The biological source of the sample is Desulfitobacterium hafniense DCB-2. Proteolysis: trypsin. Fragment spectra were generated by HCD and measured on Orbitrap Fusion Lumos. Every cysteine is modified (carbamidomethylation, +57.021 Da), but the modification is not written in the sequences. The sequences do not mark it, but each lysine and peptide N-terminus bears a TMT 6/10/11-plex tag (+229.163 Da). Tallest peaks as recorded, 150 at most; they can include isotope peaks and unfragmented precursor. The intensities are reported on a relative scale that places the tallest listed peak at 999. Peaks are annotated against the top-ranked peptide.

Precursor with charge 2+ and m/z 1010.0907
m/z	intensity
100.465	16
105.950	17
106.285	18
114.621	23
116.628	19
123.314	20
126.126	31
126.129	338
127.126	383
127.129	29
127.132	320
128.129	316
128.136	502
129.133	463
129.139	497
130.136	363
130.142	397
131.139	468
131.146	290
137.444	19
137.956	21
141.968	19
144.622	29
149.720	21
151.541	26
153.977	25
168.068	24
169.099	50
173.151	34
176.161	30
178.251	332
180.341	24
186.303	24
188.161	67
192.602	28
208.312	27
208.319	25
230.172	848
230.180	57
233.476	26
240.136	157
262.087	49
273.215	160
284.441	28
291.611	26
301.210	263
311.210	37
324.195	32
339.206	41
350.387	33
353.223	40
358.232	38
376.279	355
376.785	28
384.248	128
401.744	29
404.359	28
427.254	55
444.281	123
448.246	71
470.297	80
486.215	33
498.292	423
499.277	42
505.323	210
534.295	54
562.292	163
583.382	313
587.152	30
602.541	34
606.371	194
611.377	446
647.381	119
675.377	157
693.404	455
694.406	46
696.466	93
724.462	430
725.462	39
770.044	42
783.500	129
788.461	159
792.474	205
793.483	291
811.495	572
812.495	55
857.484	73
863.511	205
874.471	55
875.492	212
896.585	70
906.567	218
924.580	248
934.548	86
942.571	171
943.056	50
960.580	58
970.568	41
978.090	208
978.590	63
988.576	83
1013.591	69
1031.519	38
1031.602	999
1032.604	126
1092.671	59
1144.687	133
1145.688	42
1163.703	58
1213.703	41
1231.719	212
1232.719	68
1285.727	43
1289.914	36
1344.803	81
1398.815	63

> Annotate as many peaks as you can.
y1+ +K = 376.279, y2+ +E = 505.323, y3+ +T = 606.371, y4+ +S = 693.404, y5+ +V = 792.474, y6+ +A = 863.511, y7+ +A = 934.548, y8+ +P = 1031.602, y9+ +L = 1144.687, y10+ +S = 1231.719, y11+ +L = 1344.803, b1+ +A = 301.210, b2+ +M(ox) = 448.246, b3+ +N = 562.292, b4+ +L = 675.377, b5+ +L = 788.461, b6+ +S = 875.492, b7+ +L = 988.576, y8-H2O+ = 1013.591, y10-H2O+ = 1213.703, b2-CH4SO+ = 384.248, b3-CH4SO+ = 498.292, b4-CH4SO+ = 611.377, b5-CH4SO+ = 724.462, b6-CH4SO+ = 811.495, b6-H2O+ = 857.484, b7-CH4SO+ = 924.580, b7-H2O+ = 970.568, b9-CH4SO+ = 1092.671, b10-CH4SO+ = 1163.703, a1+ = 273.215, a3+ = 534.295, a4+ = 647.381, a7+ = 960.580, parent-CH4SO++ = 978.090, internal-PAA = 240.136, internal-PAAV = 339.206, internal-LPAA = 353.223, intact tag = 230.172, tag reporter = 126.126, tag reporter = 126.129, tag reporter = 127.126, tag reporter = 127.129, tag reporter = 127.132, tag reporter = 128.129, tag reporter = 128.136, tag reporter = 129.133, tag reporter = 129.139, tag reporter = 130.136, tag reporter = 130.142, tag reporter = 131.139, tag reporter = 131.146, y4+ isotope = 694.406, b5-CH4SO+ isotope = 725.462, b6-CH4SO+ isotope = 812.495, parent-CH4SO++ isotope = 978.590, y8+ isotope = 1032.604, y9+ isotope = 1145.688, y10+ isotope = 1232.719

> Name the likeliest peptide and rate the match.
AM(ox)NLLSLPAAVSTEK [0.99]